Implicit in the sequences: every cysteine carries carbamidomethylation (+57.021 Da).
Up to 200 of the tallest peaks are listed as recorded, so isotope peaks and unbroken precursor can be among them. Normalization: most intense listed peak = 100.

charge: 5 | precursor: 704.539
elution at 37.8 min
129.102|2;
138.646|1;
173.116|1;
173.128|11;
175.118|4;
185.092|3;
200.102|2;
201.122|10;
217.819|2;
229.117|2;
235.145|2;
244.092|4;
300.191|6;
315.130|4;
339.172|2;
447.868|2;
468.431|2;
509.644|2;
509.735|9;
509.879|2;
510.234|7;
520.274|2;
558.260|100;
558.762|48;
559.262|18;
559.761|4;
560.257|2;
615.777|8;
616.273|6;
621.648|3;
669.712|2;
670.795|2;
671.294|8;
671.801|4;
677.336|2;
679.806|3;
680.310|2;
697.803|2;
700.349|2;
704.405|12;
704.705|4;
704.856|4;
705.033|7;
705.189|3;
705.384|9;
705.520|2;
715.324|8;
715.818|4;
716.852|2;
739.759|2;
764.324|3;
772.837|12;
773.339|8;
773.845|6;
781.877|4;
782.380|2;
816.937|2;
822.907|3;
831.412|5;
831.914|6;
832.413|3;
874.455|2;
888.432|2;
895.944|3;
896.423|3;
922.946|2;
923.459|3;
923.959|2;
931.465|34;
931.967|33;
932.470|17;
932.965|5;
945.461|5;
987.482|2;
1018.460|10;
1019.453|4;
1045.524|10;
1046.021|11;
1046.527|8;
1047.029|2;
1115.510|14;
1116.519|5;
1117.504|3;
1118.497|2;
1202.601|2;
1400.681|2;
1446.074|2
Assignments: 558.260 is y9^2, 558.762 is y9^2 isotope, 931.465 is b17^2, 931.967 is b17^2 isotope, 559.262 is y9^2 2nd isotope, 932.470 is b17^2 2nd isotope, 1115.510 is y9, 772.837 is y13^2, 1046.021 is b19^2 isotope, 173.128 is a2, 201.122 is b2, 1045.524 is b19^2, 1018.460 is y8, 509.735 is y8^2, 773.339 is y13^2 isotope, 671.294 is y11-17^2, 615.777 is y10^2, 1046.527 is b19^2 2nd isotope, 715.324 is y12^2, 510.234 is y8^2 isotope, 773.845 is y13^2 2nd isotope, 300.191 is b3, 616.273 is y10^2 isotope, 1116.519 is y9 isotope, 932.965 is b17^2 3rd isotope, 559.761 is y9^2 3rd isotope, 244.092 is int(QD), 175.118 is y1, 671.801 is y11-17^2 isotope, 315.130 is int(GQE), 679.806 is y11^2, 764.324 is y13-17^2, 1202.601 is b22^2, 229.117 is int(DL), 680.310 is y11^2 isotope, 520.274 is b5, 816.937 is b15^2, 339.172 is y5^2, 677.336 is y5, 200.102 is int(AQ), 922.946 is b17-17^2, 1047.029 is b19^2 3rd isotope, 670.795 is y11-18^2
Candidate sequences:
1. SIVYGVKQKDGQELSNDLDAQDPPEDMKQDR (confidence 0.90)
Monoisotopic mass: 3517.6631 Da; Bonds covered: 13 of 30; Protein match: Shiftless antiviral inhibitor of ribosomal frameshifting protein (SHFL, Q9NUL5); Residues whose order the peaks leave open: S1-I2, Y4-G5, V6-S15, N16-D17, P24-D26, M27-D30

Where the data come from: Organism of origin: Homo sapiens. Recorded for this sample: strain: HAP1; material: cells; genotype: ADO knockout, transfected with JUNB-FLAG plasmid; health: chronic myelogenous leukemia derived cell line; treatment: non-targeting control siRNA; dose: 25 nM siRNA; medium: IMDM; extract: JUNB-FLAG immunoprecipitation (Flag-Trap), Arg-C digest. MS/MS on Orbitrap Eclipse, fragmentation by HCD.